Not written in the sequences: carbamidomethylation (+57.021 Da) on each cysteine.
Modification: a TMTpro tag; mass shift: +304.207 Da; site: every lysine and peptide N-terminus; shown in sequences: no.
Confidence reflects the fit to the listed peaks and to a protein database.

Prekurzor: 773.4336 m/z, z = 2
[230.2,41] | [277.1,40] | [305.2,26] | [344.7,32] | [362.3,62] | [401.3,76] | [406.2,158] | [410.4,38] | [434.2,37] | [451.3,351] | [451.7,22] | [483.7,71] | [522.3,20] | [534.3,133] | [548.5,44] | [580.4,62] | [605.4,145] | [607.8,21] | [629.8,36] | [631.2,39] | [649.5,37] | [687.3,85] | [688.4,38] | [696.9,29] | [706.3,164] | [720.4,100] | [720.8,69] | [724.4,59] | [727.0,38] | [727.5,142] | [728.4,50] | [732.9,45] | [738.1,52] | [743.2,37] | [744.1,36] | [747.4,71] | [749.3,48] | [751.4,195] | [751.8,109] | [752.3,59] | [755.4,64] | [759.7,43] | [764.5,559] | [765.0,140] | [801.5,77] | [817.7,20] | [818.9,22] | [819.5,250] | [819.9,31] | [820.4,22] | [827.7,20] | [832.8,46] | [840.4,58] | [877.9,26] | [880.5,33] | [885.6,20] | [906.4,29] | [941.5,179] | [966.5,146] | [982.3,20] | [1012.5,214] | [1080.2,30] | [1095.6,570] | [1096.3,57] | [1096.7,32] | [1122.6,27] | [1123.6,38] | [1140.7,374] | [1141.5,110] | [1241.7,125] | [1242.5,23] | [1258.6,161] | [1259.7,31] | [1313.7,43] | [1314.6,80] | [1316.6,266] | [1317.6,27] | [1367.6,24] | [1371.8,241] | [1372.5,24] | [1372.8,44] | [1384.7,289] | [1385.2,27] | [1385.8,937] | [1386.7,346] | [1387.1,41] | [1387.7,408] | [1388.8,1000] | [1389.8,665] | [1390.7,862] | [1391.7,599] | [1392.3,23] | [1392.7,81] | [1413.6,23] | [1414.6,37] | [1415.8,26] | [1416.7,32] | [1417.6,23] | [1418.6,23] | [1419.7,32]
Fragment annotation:
| m/z | ion |
|---|---|
| 406.2 | b1 |
| 434.2 | y3-NH3 |
| 451.3 | y3 |
| 534.3 | b2 |
| 580.4 | y4 |
| 605.4 | b3 |
| 706.3 | b4 |
| 727.5 | y5 |
| 728.4 | y5 13C |
| 764.5 | p-H2O 2+ |
| 801.5 | b5-H2O |
| 819.5 | b5 |
| 840.4 | y6 |
| 941.5 | y7 |
| 966.5 | b6 |
| 1012.5 | y8 |
| 1095.6 | b7 |
| 1122.6 | y9-H2O |
| 1123.6 | y9-NH3 |
| 1140.7 | y9 |
| 1141.5 | y9 13C |
| 1241.7 | b8-NH3 |
| 1258.6 | b8 |
| 1259.7 | b8 13C |
| 1371.8 | b9 |
Possible sequences:
#1 TQATIFEYIR (confidence 50%)
#2 TQATIFEYLR (confidence 50%)
The sequence fits with Ile and with Leu.
Precursor neutral mass: 1544.853 Da

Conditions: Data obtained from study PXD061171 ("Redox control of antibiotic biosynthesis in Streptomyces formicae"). Material from Streptomyces formicae was analysed. Experimental condition: material: whole-cell biomass; medium: SFM agar; time: 5 days growth. Proteolytic enzyme: trypsin. The peptide ions were fragmented by CID; the mass spectrometer was Orbitrap Eclipse. Fragments were measured at unit resolution, so match them within 0.5 m/z.